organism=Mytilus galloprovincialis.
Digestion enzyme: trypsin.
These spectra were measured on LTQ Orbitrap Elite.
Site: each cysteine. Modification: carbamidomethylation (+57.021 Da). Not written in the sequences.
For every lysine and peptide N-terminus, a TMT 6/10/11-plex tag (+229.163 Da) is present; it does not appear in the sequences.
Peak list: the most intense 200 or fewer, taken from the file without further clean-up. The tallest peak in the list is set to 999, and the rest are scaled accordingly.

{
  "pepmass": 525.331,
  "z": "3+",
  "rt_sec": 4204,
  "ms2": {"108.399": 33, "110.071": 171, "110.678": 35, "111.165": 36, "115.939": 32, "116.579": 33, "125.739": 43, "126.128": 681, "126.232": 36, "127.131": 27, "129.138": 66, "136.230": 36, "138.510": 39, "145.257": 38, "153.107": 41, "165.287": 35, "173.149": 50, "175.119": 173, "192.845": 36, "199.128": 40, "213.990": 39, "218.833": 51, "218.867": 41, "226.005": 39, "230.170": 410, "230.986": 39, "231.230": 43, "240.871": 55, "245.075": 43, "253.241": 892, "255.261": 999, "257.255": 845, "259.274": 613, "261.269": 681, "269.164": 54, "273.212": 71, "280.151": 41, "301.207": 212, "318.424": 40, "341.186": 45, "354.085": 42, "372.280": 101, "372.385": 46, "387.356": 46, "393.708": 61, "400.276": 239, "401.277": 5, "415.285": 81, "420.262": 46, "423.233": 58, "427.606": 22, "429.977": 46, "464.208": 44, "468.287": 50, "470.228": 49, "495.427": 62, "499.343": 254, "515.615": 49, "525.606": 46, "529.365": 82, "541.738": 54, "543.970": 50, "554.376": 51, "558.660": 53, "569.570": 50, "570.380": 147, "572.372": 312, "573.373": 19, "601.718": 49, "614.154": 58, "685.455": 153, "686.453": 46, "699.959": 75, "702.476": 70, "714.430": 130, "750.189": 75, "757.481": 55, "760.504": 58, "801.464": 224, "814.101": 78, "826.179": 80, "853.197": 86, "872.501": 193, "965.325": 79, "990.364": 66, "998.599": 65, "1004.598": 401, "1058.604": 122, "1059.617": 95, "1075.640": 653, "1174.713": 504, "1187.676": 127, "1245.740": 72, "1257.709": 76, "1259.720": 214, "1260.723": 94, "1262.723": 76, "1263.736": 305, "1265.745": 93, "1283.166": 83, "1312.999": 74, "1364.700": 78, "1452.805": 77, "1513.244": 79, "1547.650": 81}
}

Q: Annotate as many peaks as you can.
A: 126.128 is reporter ion, 127.131 is reporter ion, 129.138 is reporter ion, 175.119 is y1+, 230.170 is cleaved tag, 273.212 is a1+, 301.207 is b1+, 372.280 is a2+, 400.276 is b2+, 401.277 is b2+ 13C, 499.343 is b3+, 570.380 is b4+, 572.372 is y3-NH3+, 573.373 is y3-NH3+ 13C, 685.455 is y4-NH3+, 686.453 is y4-NH3+ 13C, 702.476 is y4+, 714.430 is b6+, 801.464 is b7+, 872.501 is b8+, 1004.598 is y8+, 1058.604 is y9-NH3+, 1075.640 is y9+, 1174.713 is y10+

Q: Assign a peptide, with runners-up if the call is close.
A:
#1 AVVASGSALGKR (prob. 0.99)

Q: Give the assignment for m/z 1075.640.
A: What appears at m/z 1075.640 is y9+, namely the last 9 residues (ASGSALGKR), charge 1+.

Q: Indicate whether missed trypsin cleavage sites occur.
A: 1 missed, following K11.